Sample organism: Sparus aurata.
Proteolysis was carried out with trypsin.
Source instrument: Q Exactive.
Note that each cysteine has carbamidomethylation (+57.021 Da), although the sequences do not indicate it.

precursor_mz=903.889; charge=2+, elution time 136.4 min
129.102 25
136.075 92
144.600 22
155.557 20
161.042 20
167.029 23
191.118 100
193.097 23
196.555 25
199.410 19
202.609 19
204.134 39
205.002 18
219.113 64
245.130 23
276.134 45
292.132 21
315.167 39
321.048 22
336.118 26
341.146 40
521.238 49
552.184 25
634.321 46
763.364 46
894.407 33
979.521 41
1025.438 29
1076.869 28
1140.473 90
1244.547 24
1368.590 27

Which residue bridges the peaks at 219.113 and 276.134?
The two peaks differ by 57.021; this matches glycine (G), residue mass 57.021.

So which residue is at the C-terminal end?
K, that is, lysine.

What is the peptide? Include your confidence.
AFGYDIDMMEIGMEGK, probability 0.99

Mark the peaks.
{"y1-H2O": 129.10, "imm. Y": 136.08, "a2": 191.12, "y2": 204.13, "b2": 219.11, "b3": 276.13, "y3-H2O": 315.17, "int. GYD": 336.12, "y5": 521.24, "y6": 634.32, "y7": 763.36, "y8": 894.41, "y9": 1025.44, "y10": 1140.47, "y12": 1368.59}

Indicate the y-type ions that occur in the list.
y2, y5, y6, y7, y8, y9, y10 and y12.

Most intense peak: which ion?
The m/z 191.118 peak is a2, meaning the first 2 residues (AF), charge 1+, minus CO.

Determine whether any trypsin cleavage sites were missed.
None.